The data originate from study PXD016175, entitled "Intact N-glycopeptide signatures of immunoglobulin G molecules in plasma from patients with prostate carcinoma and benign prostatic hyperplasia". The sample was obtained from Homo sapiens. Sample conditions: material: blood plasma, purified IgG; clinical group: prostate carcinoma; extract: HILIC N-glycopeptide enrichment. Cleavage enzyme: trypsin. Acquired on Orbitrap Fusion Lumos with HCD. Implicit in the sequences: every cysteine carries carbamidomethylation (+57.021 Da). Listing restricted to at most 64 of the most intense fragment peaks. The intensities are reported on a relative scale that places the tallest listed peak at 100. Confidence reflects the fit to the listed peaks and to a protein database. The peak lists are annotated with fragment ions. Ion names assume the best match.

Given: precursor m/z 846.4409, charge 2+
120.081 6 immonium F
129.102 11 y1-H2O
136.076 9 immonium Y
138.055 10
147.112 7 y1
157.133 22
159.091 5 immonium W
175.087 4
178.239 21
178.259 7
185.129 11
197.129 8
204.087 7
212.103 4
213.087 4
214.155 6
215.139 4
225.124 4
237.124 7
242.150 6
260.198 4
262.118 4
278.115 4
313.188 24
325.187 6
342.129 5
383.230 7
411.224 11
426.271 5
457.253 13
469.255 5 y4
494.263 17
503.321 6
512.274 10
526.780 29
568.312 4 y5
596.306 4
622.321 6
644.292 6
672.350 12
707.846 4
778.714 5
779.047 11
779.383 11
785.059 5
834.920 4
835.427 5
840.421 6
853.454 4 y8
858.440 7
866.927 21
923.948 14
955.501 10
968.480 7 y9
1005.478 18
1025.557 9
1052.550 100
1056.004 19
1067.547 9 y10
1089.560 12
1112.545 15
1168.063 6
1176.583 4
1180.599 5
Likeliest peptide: FKWYVDGVEVHNAK [moderate, 70%]